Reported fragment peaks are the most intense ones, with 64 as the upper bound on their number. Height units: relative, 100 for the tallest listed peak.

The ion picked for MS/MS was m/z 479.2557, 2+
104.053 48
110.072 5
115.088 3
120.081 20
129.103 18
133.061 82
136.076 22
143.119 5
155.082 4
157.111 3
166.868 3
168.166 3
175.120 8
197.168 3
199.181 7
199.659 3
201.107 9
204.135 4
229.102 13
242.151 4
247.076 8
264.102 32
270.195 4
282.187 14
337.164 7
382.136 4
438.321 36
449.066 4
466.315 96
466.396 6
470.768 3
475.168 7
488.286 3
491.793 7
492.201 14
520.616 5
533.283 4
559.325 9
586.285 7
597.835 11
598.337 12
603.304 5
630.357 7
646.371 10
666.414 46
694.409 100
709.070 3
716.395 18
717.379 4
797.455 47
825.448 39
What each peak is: {"immonium M": 104.053, "y1": 133.061, "internal PM-CO": 201.107, "internal PM": 229.102, "y2-NH3": 247.076, "y2": 264.102, "b2": 270.195, "b5++": 282.187, "a4": 438.321, "b4": 466.315, "y4-NH3": 475.168, "y4": 492.201, "a6": 666.414, "b6": 694.409, "a7": 797.455, "b7": 825.448}
Interpretation: RLPVPMMN (confidence 98%)
PTMs: none; Elemental formula: C41H72N12O10S2; Explained intensity: 71%; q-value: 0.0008; Source protein: Enolase (eno, A0A1M6C4K1); Position in protein: 142-149; Neutral mass: 956.497 Da; Stretches of unproven order: R1-L2, P3-V4

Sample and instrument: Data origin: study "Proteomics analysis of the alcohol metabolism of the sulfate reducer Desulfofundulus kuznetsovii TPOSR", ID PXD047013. In terms of species, the sample is from Desulfofundulus sp. TPOSR. Sample details: strain: TPOSR (DSM 110707); genome: GCF_011393055.1; material: cells; treatment: lactate (20 mM) as electron donor; time: mid-exponential phase. The digesting enzyme was trypsin. Instrument used: Orbitrap Exploris 480. Fragmentation used: HCD.